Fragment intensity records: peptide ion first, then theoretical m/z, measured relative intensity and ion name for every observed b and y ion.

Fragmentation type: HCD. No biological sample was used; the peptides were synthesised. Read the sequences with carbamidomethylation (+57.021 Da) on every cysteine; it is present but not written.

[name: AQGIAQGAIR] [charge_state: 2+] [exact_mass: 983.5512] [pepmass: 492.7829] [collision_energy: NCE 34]
m/z        intensità  assegnazione
--------------------------------
200.103    100        b(2)
785.463    60         y(8)
416.262    30         y(4)
175.119    23         y(1)
569.304    11         b(6)
257.124    7          b(3)
370.208    7          b(4)
441.246    2          b(5)
END

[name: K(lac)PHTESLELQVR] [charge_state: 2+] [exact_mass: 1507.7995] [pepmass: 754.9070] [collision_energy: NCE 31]
m/z        intensità  assegnazione
--------------------------------
606.323    100        y(10)(2+)
1074.579   36         y(9)
973.531    25         y(8)
1211.638   22         y(10)
175.119    22         y(1)
298.176    22         b(2)
654.849    15         y(11)(2+)
844.489    12         y(7)
435.235    12         b(3)
515.330    11         y(4)
644.373    6          y(5)
402.246    4          y(3)
757.457    3          y(6)
1308.691   3          y(11)
665.325    3          b(5)
994.484    2          b(8)
433.224    2          b(7)(2+)
536.283    2          b(4)
1235.627   2          b(10)
274.187    1          y(2)
1107.568   1          b(9)
865.441    1          b(7)
752.357    1          b(6)
1334.695   1          b(11)
618.317    1          b(10)(2+)
554.288    1          b(9)(2+)
487.269    1          y(8)(2+)
END

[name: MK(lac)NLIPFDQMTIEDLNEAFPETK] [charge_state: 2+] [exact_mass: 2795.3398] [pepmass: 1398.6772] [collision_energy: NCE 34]
m/z        intensità  assegnazione
--------------------------------
446.207    100        b(3)
559.291    71         b(4)
332.164    64         b(2)
474.256    61         y(4)
1975.950   39         b(16)
248.160    30         y(2)
END

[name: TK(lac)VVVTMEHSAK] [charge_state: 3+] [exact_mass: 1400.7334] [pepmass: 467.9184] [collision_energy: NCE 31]
m/z        intensità  assegnazione
--------------------------------
302.171    100        b(2)
803.372    93         y(7)
702.324    66         y(6)
401.239    57         b(3)
902.440    55         y(8)
500.308    52         b(4)
571.283    40         y(5)
451.724    31         y(8)(2+)
442.241    30         y(4)
501.258    29         y(9)(2+)
402.189    27         y(7)(2+)
305.182    21         y(3)
147.113    21         y(1)
1001.508   17         y(9)
300.192    16         b(5)(2+)
351.666    15         y(6)(2+)
599.376    13         b(5)
201.123    13         b(3)(2+)
550.792    13         y(10)(2+)
221.624    9          y(4)(2+)
218.150    8          y(2)
650.850    8          y(11)(2+)
286.145    6          y(5)(2+)
549.287    5          b(9)(2+)
700.424    4          b(6)
1100.577   3          y(10)
350.716    2          b(6)(2+)
592.803    1          b(10)(2+)
960.507    1          b(8)
480.757    1          b(8)(2+)
250.658    1          b(4)(2+)
END

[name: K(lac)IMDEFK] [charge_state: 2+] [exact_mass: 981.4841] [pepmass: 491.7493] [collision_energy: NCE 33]
m/z        intensità  assegnazione
--------------------------------
669.291    100        y(5)
294.181    49         y(2)
782.375    33         y(6)
147.113    30         y(1)
538.251    21         y(4)
314.207    18         b(2)
423.224    15         y(3)
445.248    5          b(3)
560.275    4          b(4)
689.317    1          b(5)
END

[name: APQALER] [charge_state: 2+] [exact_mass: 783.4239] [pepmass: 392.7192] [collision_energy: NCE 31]
m/z        intensità  assegnazione
--------------------------------
357.201    100        y(6)(2+)
616.341    49         y(5)
488.283    43         y(4)
175.119    27         y(1)
169.097    15         b(2)
417.246    11         y(3)
713.394    9          y(6)
304.162    7          y(2)
297.156    6          b(3)
368.193    1          b(4)
308.674    1          y(5)(2+)
610.320    1          b(6)
481.277    1          b(5)
244.645    1          y(4)(2+)
END

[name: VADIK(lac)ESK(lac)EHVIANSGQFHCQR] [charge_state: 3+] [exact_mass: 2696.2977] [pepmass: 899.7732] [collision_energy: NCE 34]
m/z        intensità  assegnazione
--------------------------------
286.140    100        b(3)
175.119    35         y(1)
171.113    34         b(2)
1281.632   11         b(10)
303.178    9          y(2)
932.416    8          y(7)
END

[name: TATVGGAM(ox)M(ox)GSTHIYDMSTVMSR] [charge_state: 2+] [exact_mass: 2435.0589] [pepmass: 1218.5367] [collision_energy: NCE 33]
m/z        intensità  assegnazione
--------------------------------
811.380    100        y(7)
1089.470   90         y(9)
1339.613   50         y(11)
1202.554   43         y(10)
926.407    38         y(8)
274.140    30         b(3)
393.191    30         y(3)
1440.661   25         y(12)
1584.714   24         y(14)
175.119    23         y(1)
173.092    19         b(2)
680.340    18         y(6)
593.308    17         y(5)
492.260    11         y(4)
1527.693   11         y(13)
1032.436   10         y(19)(2+)
END

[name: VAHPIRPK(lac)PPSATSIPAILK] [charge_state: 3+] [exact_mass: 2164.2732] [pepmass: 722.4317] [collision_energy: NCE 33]
m/z        intensità  assegnazione
--------------------------------
929.562    100        y(17)(2+)
308.172    57         b(3)
541.371    40         y(5)
260.197    23         y(2)
147.113    18         y(1)
971.578    15         b(8)
756.420    12         b(14)(2+)
597.858    12         y(12)(2+)
486.293    9          b(8)(2+)
812.962    9          b(15)(2+)
662.380    8          b(12)(2+)
373.281    7          y(3)
1097.656   7          y(11)
998.091    6          y(18)(2+)
534.819    6          b(9)(2+)
1194.709   6          y(12)
626.862    5          b(11)(2+)
881.035    4          y(16)(2+)
712.904    4          b(13)(2+)
1000.604   4          y(10)
913.572    4          y(9)
741.487    4          y(7)
1624.917   4          b(15)
897.007    3          b(17)(2+)
842.535    3          y(8)
337.708    3          b(6)(2+)
1491.878   3          y(14)
771.462    2          b(7)
444.318    2          y(4)
END

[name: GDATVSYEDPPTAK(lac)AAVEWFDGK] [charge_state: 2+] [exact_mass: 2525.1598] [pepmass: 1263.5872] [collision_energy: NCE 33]
m/z        intensità  assegnazione
--------------------------------
1588.801   100        y(14)
794.904    58         y(14)(2+)
204.134    49         y(2)
466.230    37         y(4)
1022.494   34         y(9)
319.161    33         y(3)
345.140    33         b(4)
880.420    32         y(7)
652.309    30         y(5)
1491.748   24         y(13)
147.113    23         y(1)
244.093    19         b(3)
173.056    15         b(2)
END

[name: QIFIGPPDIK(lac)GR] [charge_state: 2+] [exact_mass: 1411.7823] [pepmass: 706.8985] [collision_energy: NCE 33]
m/z        intensità  assegnazione
--------------------------------
911.495    100        y(8)
854.473    56         y(7)
1171.647   51         y(10)
1024.579   29         y(9)
242.150    24         b(2)
427.740    20         y(7)(2+)
389.218    19         b(3)
545.341    17         y(4)
757.420    16         y(6)
175.119    9          y(1)
660.367    4          y(5)
232.140    3          y(2)
432.257    3          y(3)
456.251    2          y(8)(2+)
379.214    1          y(6)(2+)
502.302    1          b(4)
559.324    1          b(5)
END

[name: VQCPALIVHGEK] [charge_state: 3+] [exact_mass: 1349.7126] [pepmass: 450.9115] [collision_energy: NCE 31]
m/z        intensità  assegnazione
--------------------------------
626.329    100        y(11)(2+)
147.113    58         y(1)
562.300    37         y(10)(2+)
228.134    23         b(2)
482.285    15         y(9)(2+)
569.304    12         y(5)
470.236    10         y(4)
333.177    8          y(3)
963.562    8          y(9)
276.155    8          y(2)
682.388    7          y(6)
388.165    6          b(3)
795.472    6          y(7)
285.156    3          y(5)(2+)
556.255    3          b(5)
398.240    2          y(7)(2+)
866.509    2          y(8)
485.218    1          b(4)
END

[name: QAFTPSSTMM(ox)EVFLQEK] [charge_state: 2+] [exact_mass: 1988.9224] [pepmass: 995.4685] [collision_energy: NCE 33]
m/z        intensità  assegnazione
--------------------------------
347.171    100        b(3)
200.103    71         b(2)
664.366    57         y(5)
147.113    45         y(1)
404.214    25         y(3)
517.298    25         y(4)
448.219    22         b(4)
276.155    21         y(2)
1542.718   17         y(13)
763.435    17         y(6)
892.477    16         y(7)
1170.553   12         y(9)
1039.513   10         y(8)
END

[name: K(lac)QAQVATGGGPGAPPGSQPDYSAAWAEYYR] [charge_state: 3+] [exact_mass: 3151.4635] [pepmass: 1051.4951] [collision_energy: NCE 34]
m/z        intensità  assegnazione
--------------------------------
979.439    100        y(17)(2+)
1491.654   72         y(12)
175.119    46         y(1)
1279.574   31         y(10)
887.405    20         y(6)
1029.479   20         y(8)
1043.469   20         y(19)(2+)
1116.511   19         y(9)
528.278    17         b(4)
1195.607   16         b(13)
1957.871   16         y(17)
701.325    14         y(5)
329.182    14         b(2)
930.913    13         y(16)(2+)
END